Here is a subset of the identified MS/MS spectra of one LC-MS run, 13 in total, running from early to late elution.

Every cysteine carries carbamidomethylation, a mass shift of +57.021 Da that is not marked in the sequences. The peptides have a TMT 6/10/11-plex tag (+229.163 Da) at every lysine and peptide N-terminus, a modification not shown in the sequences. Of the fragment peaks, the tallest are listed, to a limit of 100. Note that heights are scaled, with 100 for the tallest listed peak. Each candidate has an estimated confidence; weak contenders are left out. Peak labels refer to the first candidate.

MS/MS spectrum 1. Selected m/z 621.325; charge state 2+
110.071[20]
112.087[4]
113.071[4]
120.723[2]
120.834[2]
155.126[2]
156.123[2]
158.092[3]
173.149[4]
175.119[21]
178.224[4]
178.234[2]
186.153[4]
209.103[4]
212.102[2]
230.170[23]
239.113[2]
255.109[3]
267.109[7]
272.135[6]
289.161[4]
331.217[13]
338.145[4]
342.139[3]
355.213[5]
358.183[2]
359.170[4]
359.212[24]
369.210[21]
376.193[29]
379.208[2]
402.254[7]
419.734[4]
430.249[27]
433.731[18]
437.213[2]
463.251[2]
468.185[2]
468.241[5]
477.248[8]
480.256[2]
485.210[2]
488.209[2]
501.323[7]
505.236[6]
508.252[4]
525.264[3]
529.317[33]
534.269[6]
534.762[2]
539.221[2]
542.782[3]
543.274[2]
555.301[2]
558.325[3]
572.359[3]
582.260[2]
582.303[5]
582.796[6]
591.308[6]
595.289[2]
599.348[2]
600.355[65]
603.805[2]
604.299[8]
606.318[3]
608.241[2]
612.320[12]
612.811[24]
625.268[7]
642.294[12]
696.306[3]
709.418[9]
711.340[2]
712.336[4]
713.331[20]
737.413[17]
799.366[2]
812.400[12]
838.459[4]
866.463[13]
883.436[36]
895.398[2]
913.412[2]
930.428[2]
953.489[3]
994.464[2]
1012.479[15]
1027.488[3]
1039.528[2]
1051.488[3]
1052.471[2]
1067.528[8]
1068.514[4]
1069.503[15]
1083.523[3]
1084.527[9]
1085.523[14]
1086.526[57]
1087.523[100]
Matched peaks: b4 600.36, y8 883.44, b3 529.32, y3 376.19, b2 430.25, b1 359.21, precursor-NH3++ 612.81, cleaved tag 230.17, y1 175.12, b5++ 369.21, y6 713.33, immonium H 110.07, b6++ 433.73, b5 737.41, b6 866.46, a1 331.22, precursor-H2O++ 612.32, y7 812.40, y5 642.29, a5 709.42, b7++ 477.25, b8 1067.53, a3 501.32, y5-NH3 625.27, internal-HE 267.11, a2 402.25, y4 505.24, y2-NH3 272.14, b8++ 534.27, b7-H2O++ 468.24, internal-AHE 338.15, y3-NH3 359.17, immonium R-NH3 112.09, a6 838.46, internal-AH 209.10, y2 289.16, a4 572.36, y6-NH3 696.31, y1-NH3 158.09, b8-H2O++ 525.26, b7 953.49, internal-AVAH 379.21, internal-HESN 468.19, y4-NH3 488.21, y3-H2O 358.18, internal-VAHE 437.21, internal-HE-CO 239.11, a8 1039.53
Sequences that fit: {"EAVAHESNR": "99%"}

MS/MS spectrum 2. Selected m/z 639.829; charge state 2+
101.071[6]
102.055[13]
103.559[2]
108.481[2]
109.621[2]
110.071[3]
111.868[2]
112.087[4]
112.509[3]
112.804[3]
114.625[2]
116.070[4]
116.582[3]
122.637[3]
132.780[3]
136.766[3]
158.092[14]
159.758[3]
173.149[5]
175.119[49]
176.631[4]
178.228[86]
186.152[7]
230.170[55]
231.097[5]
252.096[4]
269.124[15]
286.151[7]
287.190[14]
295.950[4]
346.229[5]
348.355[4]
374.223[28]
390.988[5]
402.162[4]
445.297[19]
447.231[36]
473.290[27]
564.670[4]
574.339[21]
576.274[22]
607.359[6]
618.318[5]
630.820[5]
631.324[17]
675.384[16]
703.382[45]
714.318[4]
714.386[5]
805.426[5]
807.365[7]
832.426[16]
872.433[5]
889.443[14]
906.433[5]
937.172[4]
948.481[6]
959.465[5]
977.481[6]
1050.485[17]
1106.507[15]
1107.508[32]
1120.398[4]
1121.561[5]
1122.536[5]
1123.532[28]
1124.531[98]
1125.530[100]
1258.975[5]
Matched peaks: cleaved tag 230.17, y1 175.12, b5 703.38, y4 447.23, b2 374.22, b3 473.29, y5 576.27, b4 574.34, a3 445.30, b6 832.43, a5 675.38, b7 889.44, y1-NH3 158.09, b1 287.19, immonium E 102.06, y2-NH3 286.15, immonium Q 101.07, a2 346.23, precursor-H2O++ 630.82, internal-EGSQ 402.16, immonium R-NH3 112.09
Sequences that fit: {"GSVTEEGSQR": "99%"}

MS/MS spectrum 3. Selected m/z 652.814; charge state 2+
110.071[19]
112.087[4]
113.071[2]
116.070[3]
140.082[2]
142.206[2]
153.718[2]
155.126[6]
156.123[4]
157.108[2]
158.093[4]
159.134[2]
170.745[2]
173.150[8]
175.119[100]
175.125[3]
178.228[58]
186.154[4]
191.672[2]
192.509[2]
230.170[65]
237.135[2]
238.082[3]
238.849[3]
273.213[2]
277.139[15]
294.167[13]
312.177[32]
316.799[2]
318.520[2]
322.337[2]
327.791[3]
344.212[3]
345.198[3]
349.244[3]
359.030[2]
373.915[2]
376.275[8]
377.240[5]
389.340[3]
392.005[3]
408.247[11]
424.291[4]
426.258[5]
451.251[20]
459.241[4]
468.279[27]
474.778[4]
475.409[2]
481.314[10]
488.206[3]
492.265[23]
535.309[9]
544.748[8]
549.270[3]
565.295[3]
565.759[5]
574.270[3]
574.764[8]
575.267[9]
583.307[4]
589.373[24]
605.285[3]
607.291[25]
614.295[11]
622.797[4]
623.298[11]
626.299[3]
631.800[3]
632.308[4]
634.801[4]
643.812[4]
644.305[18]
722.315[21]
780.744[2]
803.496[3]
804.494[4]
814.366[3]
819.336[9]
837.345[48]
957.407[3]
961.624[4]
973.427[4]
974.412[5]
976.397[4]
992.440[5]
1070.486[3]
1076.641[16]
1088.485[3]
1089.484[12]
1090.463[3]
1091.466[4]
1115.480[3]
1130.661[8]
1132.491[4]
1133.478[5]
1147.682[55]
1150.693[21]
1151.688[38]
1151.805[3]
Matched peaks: y1 175.12, cleaved tag 230.17, b5 837.35, y3 468.28, b3 607.29, b2 492.27, b4 722.32, y3-NH3 451.25, immonium H 110.07, precursor-NH3++ 644.31, b5-H2O 819.34, b7++ 565.76, b1 377.24, b6 974.41, y4 583.31, precursor-H2O++ 643.81, y1-NH3 158.09, immonium R-NH3 112.09, a1 349.24, y4-H2O 565.30, y1-H2O 157.11
Sequences that fit: {"FDDDDHRR": "99%"}

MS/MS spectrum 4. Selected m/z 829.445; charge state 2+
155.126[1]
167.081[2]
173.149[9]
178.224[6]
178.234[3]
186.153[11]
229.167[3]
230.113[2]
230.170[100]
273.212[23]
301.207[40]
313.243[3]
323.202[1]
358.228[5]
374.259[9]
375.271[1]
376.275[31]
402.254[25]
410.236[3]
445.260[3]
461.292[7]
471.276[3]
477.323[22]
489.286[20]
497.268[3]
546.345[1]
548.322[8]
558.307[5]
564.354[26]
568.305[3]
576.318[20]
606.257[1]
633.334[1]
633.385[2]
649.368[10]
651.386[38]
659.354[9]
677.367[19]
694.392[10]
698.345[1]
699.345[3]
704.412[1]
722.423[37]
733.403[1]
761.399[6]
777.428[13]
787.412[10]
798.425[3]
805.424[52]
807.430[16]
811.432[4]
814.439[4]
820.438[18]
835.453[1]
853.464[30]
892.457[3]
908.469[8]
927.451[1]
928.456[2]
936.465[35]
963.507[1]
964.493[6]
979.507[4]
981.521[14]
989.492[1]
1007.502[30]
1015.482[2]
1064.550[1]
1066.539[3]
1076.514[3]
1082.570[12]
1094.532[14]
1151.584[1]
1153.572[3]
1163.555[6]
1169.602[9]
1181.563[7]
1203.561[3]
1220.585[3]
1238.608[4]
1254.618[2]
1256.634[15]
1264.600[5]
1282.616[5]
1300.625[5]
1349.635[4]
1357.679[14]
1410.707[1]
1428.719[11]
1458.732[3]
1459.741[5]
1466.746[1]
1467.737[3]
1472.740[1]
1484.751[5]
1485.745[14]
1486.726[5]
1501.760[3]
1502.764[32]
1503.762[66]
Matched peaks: cleaved tag 230.17, b6 805.42, b1 301.21, y4 651.39, y5 722.42, b7 936.47, y1 376.28, b8 1007.50, y6 853.46, y3 564.35, b2 402.25, a1 273.21, y2 477.32, b3 489.29, b4 576.32, b5 677.37, precursor-H2O++ 820.44, y10 1256.63, b9 1094.53, y11 1357.68, y7 981.52, a6 777.43, y8 1082.57, a5 649.37, b6-H2O 787.41, y9 1169.60, b5-H2O 659.35, a2 374.26, a4 548.32, a7 908.47, b10 1181.56, a3 461.29, b10-H2O 1163.56, y7-NH3 964.49, b11 1282.62, b4-H2O 558.31, b11-H2O 1264.60, a8 979.51, b3-H2O 471.28, a10 1153.57, b9-H2O 1076.51, a9 1066.54, internal-TQ 230.11, a11 1254.62, y9-H2O 1151.58, b8-H2O 989.49, y6-H2O 835.45, y3-H2O 546.35, y5-H2O 704.41, y8-H2O 1064.55, y7-H2O 963.51
Sequences that fit: {"ATSSTQMASSTK": "99%"}

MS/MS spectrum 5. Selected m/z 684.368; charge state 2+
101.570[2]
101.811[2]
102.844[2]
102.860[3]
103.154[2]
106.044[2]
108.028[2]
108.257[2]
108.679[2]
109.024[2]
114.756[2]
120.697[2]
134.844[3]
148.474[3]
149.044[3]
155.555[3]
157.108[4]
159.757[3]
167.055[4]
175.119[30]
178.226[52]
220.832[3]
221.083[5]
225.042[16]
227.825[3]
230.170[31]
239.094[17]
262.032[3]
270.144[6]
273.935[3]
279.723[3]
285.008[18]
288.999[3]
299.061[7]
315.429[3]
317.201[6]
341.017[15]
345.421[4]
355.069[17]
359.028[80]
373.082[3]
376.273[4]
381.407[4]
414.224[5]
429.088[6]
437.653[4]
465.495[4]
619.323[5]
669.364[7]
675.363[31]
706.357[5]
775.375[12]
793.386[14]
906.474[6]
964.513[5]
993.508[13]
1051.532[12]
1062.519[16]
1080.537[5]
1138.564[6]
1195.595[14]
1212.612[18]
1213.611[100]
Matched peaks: precursor-H2O++ 675.36, cleaved tag 230.17, y1 175.12, b9-H2O 1062.52, b6 793.39, b8 993.51, b6-H2O 775.38, y10 1051.53, b1 317.20, b7 906.47, b9 1080.54, y9 964.51, b4 619.32, b5 706.36, y1-H2O 157.11
Sequences that fit: {"SSSQSSLSSIR": "99%"}

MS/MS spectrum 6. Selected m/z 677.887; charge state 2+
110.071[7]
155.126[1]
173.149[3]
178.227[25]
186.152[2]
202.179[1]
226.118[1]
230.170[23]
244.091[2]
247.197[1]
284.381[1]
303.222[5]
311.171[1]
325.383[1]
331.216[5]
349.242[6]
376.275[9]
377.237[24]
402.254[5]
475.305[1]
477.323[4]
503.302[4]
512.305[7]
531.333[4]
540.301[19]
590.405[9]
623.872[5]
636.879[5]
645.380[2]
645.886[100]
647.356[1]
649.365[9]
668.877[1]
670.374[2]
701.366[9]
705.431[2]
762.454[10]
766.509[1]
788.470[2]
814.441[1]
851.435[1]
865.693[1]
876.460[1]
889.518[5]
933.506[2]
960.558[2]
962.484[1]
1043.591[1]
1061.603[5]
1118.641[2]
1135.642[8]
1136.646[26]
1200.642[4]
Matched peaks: precursor-CH4SO++ 645.89, cleaved tag 230.17, y1 376.28, y3 590.41, b5-CH4SO 701.37, b1 331.22, a1 303.22, b2 402.25, y6-CH4SO 889.52, y2 477.32, b3 503.30, y7-CH4SO 960.56, y5-CH4SO 788.47, y4 705.43, precursor-H2O++ 668.88, a3 475.31
Sequences that fit: {"TATM[Oxidation]DLTK": "90%"}

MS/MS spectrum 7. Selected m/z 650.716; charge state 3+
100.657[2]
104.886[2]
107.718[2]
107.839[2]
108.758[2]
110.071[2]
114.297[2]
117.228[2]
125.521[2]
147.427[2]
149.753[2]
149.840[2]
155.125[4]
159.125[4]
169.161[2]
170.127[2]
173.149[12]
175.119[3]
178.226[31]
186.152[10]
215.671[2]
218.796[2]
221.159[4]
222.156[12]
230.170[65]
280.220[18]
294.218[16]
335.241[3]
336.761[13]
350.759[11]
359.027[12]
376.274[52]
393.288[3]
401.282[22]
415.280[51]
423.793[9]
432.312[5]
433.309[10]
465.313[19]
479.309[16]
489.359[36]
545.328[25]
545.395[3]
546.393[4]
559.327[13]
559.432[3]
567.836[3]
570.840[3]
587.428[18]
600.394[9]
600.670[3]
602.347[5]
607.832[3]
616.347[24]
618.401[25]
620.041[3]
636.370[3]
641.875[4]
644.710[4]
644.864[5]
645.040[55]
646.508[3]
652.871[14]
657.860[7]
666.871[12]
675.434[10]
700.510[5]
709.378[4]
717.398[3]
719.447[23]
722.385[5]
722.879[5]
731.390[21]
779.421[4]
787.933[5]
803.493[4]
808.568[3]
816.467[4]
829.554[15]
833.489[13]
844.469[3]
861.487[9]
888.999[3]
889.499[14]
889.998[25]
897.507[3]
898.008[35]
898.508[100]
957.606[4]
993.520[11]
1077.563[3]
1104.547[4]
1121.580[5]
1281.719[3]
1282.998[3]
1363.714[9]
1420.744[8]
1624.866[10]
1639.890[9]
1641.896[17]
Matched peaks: cleaved tag 230.17, precursor-NH3+++ 645.04, y1 376.27, b3++ 415.28, y2 489.36, y3 618.40, b6++ 616.35, y4 719.45, b8++ 731.39, b1 587.43, b1++ 294.22, b4++ 479.31, b3 829.55, b5++ 559.33, y5 833.49, b7++ 666.87, b2++ 350.76, y6 993.52, y3-H2O 600.39, y9 1363.71, b7-H2O++ 657.86, b2 700.51, b8-NH3++ 722.88, b9++ 787.93, b8-H2O++ 722.39, y7 1121.58, b4 957.61, b9-NH3++ 779.42, precursor-H2O+++ 644.71, y7-NH3 1104.55, y5-NH3 816.47, b6-NH3++ 607.83, a1 559.43
Sequences that fit: {"KLEQCNTELK": "99%"}

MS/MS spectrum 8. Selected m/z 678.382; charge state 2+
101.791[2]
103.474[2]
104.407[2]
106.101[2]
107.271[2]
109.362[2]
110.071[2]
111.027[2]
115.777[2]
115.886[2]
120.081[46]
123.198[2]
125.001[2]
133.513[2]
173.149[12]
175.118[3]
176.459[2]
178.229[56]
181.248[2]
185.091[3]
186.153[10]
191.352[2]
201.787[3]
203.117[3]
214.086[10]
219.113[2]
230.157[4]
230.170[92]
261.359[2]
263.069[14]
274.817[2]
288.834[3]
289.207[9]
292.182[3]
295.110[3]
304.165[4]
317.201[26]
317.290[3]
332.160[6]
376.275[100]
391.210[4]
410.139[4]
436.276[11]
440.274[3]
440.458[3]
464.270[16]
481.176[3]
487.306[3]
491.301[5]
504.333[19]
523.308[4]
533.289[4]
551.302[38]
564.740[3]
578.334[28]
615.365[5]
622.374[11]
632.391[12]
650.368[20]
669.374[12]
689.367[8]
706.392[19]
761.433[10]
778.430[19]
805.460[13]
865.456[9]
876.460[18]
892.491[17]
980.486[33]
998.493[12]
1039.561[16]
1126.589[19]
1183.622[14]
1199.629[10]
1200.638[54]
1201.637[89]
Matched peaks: y1 376.28, cleaved tag 230.17, immonium F 120.08, b3 551.30, b7 980.49, y3 578.33, b1 317.20, b4 650.37, b5 778.43, y4 706.39, y6 892.49, y7 1039.56, b2 464.27, y5 805.46, precursor-H2O++ 669.37, a4 622.37, a2 436.28, a1 289.21, b6 865.46, y4-NH3 689.37, y2 491.30, a3 523.31, b3-H2O 533.29
Sequences that fit: {"SFSVQSDK": "99%"}

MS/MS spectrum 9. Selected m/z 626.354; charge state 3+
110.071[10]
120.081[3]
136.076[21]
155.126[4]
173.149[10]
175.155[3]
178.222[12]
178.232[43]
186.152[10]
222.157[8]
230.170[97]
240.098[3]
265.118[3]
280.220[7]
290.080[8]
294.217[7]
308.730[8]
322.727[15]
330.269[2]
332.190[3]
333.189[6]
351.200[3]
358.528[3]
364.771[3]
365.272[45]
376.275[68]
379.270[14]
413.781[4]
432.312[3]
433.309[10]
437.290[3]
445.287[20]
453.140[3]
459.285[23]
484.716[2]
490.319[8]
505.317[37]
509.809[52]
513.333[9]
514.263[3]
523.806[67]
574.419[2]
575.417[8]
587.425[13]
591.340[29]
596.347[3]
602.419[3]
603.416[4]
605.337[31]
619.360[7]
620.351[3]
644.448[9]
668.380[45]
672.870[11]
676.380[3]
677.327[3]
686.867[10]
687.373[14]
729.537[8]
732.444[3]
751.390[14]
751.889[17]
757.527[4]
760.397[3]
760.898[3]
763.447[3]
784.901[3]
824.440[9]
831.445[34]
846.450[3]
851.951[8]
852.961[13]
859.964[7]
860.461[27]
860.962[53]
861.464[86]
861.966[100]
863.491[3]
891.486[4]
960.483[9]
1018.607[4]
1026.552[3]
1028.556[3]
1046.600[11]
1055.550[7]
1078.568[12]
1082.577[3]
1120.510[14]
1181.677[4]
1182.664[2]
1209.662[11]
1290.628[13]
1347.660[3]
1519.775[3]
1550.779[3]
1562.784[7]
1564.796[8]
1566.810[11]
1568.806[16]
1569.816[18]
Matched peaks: cleaved tag 230.17, y1 376.28, b5++ 523.81, y3 668.38, y2 505.32, y4 831.45, b6++ 605.34, b4++ 459.29, immonium Y 136.08, b8++ isotope 751.89, b2++ 322.73, y6 1120.51, b7++ isotope 687.37, b8++ 751.39, b3++ 379.27, y8 1290.63, b1 587.43, b5 1046.60, b6 1209.66, b7++ 686.87, b2 644.45, y5 960.48, a3 729.54, b1++ 294.22, b3 757.53, a6 1181.68, a5 1018.61, precursor-H2O+++ 620.35, internal-CEY 453.14
Sequences that fit: {"KGICEYYEK": "99%"}

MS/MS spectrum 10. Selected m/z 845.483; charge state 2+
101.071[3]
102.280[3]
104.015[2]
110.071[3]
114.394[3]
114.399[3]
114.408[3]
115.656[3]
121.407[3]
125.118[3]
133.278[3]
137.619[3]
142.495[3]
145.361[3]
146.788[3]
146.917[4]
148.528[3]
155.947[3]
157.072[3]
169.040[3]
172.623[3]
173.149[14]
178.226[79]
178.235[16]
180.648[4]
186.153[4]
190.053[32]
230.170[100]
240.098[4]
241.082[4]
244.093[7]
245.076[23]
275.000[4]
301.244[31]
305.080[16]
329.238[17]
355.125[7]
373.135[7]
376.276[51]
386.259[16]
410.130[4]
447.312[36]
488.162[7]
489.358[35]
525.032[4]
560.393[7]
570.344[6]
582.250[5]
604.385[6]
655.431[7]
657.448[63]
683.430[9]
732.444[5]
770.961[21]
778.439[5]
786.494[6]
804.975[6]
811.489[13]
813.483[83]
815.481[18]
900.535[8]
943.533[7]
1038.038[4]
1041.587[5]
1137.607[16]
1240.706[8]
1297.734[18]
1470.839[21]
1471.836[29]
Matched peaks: cleaved tag 230.17, precursor-CH4SO++ 813.48, y1 376.28, y2 489.36, a1 301.24, y10-CH4SO 1297.73, y5-CH4SO 815.48, b1 329.24, b2 386.26, b9-CH4SO 1137.61, b6 811.49, b5 683.43, y9-CH4SO 1240.71, a5 655.43, y6-CH4SO 943.53, b4 570.34, y3 604.39, y4 732.44, immonium Q 101.07
Sequences that fit: {"VGPSLQM[Oxidation]QDLK": "99%"}

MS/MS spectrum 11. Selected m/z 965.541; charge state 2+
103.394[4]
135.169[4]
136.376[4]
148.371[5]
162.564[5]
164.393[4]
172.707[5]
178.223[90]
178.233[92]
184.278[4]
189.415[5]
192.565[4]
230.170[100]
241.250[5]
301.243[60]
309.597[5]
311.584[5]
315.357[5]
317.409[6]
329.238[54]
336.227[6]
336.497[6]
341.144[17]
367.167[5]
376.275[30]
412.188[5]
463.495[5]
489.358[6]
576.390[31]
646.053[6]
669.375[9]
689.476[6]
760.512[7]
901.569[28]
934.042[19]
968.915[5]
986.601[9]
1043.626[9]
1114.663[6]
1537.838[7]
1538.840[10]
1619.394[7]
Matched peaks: cleaved tag 230.17, a1 301.24, b1 329.24, y3 576.39, y1 376.28, internal-PQD 341.14, y13-CH4SO isotope 1538.84, b4 669.38, y8 1043.63, y7 986.60, y13-CH4SO 1537.84, y5 760.51, y4 689.48, y2 489.36, y9 1114.66
Sequences that fit: {"VPQDM[Oxidation]AGPEALSLK": "99%"}

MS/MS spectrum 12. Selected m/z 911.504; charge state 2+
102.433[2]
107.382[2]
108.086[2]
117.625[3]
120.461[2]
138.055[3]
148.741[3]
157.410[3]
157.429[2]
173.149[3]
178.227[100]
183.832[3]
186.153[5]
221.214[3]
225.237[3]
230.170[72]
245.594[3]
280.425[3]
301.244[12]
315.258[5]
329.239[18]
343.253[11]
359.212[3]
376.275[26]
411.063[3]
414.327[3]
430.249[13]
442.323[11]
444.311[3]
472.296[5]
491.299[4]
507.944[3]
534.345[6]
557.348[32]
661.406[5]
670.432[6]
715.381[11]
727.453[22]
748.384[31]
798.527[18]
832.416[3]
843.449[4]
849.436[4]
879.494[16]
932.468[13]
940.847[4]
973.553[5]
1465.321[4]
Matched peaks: cleaved tag 230.17, b3 557.35, y4 748.38, y1 376.28, b5 727.45, b1 329.24, precursor-CH4SO++ 879.49, y6-CH4SO 932.47, a1 301.24, b2 442.32, b4 670.43, b7 973.55, y5 849.44, y2 491.30, a2 414.33
Sequences that fit: {"VIDLGVM[Oxidation]TPCDK": "90%"}

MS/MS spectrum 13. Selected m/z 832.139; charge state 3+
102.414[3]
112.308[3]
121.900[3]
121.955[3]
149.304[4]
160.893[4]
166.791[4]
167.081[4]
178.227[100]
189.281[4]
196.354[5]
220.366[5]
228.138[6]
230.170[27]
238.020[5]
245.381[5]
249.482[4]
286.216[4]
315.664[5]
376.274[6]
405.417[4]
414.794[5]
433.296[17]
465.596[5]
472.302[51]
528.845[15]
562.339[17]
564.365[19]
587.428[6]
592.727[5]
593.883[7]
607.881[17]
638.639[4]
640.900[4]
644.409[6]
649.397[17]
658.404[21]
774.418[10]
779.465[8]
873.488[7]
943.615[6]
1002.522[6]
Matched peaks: b4++ 472.30, cleaved tag 230.17, b8++ 658.40, b6++ 564.37, b7++ 607.88, b8-H2O++ 649.40, y3 562.34, y2 433.30, b5++ 528.85, y5-CH4SO 774.42, b10++ 779.47, y6-CH4SO 873.49, y1 376.27, b1 587.43, b3++ 414.79
Sequences that fit: {"KLQDLASTIEVM[Oxidation]EEGK": "99%"}

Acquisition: Sample origin: Rattus norvegicus. The proteins had been digested by trypsin. The mass spectrometer used was Q Exactive, with HCD as the fragmentation method.